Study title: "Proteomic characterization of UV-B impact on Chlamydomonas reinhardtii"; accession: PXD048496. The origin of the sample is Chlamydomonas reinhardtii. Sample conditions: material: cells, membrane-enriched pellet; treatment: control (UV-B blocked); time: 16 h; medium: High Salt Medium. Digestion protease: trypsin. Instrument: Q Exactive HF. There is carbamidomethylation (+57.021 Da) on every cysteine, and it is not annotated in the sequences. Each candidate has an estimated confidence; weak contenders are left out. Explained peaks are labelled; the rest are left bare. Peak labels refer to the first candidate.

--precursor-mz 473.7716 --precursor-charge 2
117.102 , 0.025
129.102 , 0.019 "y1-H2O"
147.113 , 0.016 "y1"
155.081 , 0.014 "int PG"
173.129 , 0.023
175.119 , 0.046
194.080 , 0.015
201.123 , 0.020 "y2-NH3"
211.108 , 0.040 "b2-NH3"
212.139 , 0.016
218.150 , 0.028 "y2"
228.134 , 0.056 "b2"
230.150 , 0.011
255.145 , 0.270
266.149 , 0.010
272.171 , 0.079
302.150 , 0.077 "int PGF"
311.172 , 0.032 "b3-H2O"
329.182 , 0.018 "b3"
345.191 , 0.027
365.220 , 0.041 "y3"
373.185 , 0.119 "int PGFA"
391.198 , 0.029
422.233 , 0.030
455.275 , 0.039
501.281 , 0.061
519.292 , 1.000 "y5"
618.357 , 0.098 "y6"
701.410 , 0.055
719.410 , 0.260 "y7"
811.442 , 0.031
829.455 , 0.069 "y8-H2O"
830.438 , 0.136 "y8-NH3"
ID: VQTVPGFAK (prob. 0.99)
Molecular formula: C44H71N11O12; Calculated monoisotopic mass: 945.5284 Da; Precursor error: +0.3 ppm; Cleavages seen: 6 of 8; Protein: CR057 protein (CHLRE_03g172300v5, Q84X74); Protein positions: 187-195; Organism: Chlamydomonas reinhardtii; Stretches of unproven order: V1-Q2, P5-G6